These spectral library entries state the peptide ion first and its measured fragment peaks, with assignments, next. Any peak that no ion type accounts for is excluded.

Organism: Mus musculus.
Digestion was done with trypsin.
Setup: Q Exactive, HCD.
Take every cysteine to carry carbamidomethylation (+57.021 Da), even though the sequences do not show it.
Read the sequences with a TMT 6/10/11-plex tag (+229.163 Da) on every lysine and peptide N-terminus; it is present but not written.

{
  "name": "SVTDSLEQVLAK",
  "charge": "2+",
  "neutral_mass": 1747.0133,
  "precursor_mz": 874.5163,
  "peaks": {"230.170": [10000, "intact tag"],"289.208": [1122, "a1"],"317.203": [3455, "b1"],"376.276": [5166, "y1"],"388.276": [1302, "a2"],"416.271": [1932, "b2"],"447.314": [3748, "y2"],"517.318": [714, "b3"],"560.398": [2825, "y3"],"632.346": [5786, "b4"],"659.467": [1121, "y4"],"719.378": [1708, "b5"],"787.524": [516, "y5"],"832.462": [1053, "b6"],"916.570": [650, "y6"],"961.503": [1500, "b7"],"1089.564": [1282, "b8"],"1090.567": [1700, "b8 isotope"],"1116.686": [748, "y8"],"1117.686": [930, "y8 isotope"],"1188.633": [700, "b9"],"1189.633": [854, "b9 isotope"]}
}
Posterior probability: 99%

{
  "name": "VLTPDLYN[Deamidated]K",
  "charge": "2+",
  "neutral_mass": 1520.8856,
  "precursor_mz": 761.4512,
  "peaks": {"136.076": [268, "Imm-Y"],"213.087": [576, "PD internal"],"230.170": [10000, "intact tag"],"301.244": [2864, "a1"],"326.172": [196, "PDL internal"],"329.239": [4407, "b1"],"359.250": [190, "y1-17"],"376.276": [5269, "y1"],"414.328": [362, "a2"],"442.323": [2952, "b2"],"491.304": [852, "y2"],"515.376": [474, "a3"],"525.362": [313, "b3-18"],"543.371": [1967, "b3"],"604.262": [281, "PDLYN[Deamidated] internal"],"654.366": [586, "y3"],"755.451": [1039, "b5"],"767.451": [1283, "y4"],"868.534": [207, "b6"],"882.478": [192, "y5"],"979.531": [1295, "y6"],"1080.578": [224, "y7"],"1146.622": [261, "b8"],"1193.664": [297, "y8"],"1194.669": [297, "y8 isotope"]}
}
Posterior probability: 99%

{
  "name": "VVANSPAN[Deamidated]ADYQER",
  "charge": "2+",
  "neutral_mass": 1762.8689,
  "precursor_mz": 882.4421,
  "peaks": {"112.087": [281, "Imm-R-17"],"136.076": [1242, "Imm-Y"],"158.092": [504, "y1-17"],"175.119": [2161, "y1"],"230.170": [10000, "intact tag"],"292.129": [565, "YQ internal"],"301.244": [3557, "a1"],"302.098": [284, "N[Deamidated]AD internal"],"329.238": [6069, "b1"],"400.311": [558, "a2"],"421.171": [231, "YQE internal"],"428.307": [3372, "b2"],"470.188": [233, "PAN[Deamidated]AD internal"],"499.343": [1970, "b3"],"595.283": [6094, "y4"],"613.387": [2328, "b4"],"672.424": [606, "a5"],"682.404": [234, "b5-18"],"700.417": [1236, "b5"],"781.346": [5332, "y6"],"868.503": [288, "b7"],"879.357": [244, "y7-17"],"896.367": [982, "y7"],"983.536": [855, "b8"],"1064.460": [504, "y9"],"1169.602": [253, "b10"],"1265.534": [231, "y11"]}
}
Posterior probability: 99%

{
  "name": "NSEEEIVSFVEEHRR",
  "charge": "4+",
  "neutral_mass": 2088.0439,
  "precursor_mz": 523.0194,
  "peaks": {"102.056": [9717, "Imm-E"],"110.072": [1772, "Imm-H"],"112.087": [1484, "Imm-R-17"],"120.081": [6577, "Imm-F"],"175.119": [8252, "y1"],"207.113": [6650, "SF-28 internal"],"230.171": [4224, "intact tag"],"234.643": [1779, "y3^2+"],"235.108": [3015, "SF internal"],"241.082": [3601, "EE-18 internal"],"259.093": [1740, "EE internal"],"294.168": [1118, "HR internal"],"299.165": [1782, "y4^2+"],"316.219": [1159, "a1"],"344.213": [5220, "b1"],"403.251": [3184, "a2"],"413.236": [1111, "b2-18"],"431.246": [7305, "b2"],"451.253": [1462, "y3-17"],"468.279": [1669, "y3"],"486.754": [2289, "y7^2+"],"530.271": [10000, "y8^2+"],"532.294": [2644, "a3"],"560.288": [9233, "b3"],"570.799": [1135, "y9-18^2+"],"571.299": [1207, "y9-18^2+ isotope"],"579.805": [6475, "y9^2+"],"636.347": [1875, "y10^2+"],"661.335": [1318, "a4"],"689.331": [6680, "b4"],"709.338": [1726, "y5-17"],"790.380": [1362, "a5"],"808.408": [1385, "y6-17"],"818.374": [6675, "b5"]}
}
Posterior probability: 99%